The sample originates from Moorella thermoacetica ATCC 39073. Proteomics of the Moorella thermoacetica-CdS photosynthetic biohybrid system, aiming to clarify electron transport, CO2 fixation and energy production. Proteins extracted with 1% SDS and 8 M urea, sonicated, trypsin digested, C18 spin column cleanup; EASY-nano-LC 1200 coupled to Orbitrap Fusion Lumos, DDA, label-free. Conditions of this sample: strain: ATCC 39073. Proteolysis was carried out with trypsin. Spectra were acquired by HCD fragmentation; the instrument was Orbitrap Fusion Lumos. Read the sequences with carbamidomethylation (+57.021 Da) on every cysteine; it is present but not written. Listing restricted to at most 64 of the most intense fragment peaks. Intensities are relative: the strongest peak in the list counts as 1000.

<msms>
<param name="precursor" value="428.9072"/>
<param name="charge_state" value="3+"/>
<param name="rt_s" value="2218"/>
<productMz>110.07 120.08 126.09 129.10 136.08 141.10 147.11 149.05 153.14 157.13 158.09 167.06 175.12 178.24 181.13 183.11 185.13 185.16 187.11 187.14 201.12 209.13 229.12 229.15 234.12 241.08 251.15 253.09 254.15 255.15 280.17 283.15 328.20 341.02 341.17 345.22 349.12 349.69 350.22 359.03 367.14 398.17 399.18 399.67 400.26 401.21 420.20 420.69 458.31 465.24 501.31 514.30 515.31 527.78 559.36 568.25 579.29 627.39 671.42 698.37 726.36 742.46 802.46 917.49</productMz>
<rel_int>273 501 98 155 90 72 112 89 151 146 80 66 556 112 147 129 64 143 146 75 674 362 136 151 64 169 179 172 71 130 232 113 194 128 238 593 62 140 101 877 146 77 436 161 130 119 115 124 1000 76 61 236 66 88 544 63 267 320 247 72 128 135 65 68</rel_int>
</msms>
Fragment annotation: y1 at 175.12 | y2 at 345.22 | y3 at 458.31 | y4 at 559.36 | b3 at 350.22 | b5 at 579.29 | b6 at 726.36 | y1-NH3 at 158.09 | y2-NH3 at 328.20 | y6-H2O at 802.46 | y7-H2O at 917.49 | y8-H2O++ at 527.78 | a2 at 185.16 | a6 at 698.37 | int. HDN at 367.14 | H immonium at 110.07 | F immonium at 120.08 | K(ac)-NH3 immonium at 126.09
Ranked matches: {"VLHDNFTIK[Acetyl]R": "90%"}
Precursor error: +0.9 ppm
Bond coverage: 6 of 9
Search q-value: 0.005
Neutral mass: 1283.700 Da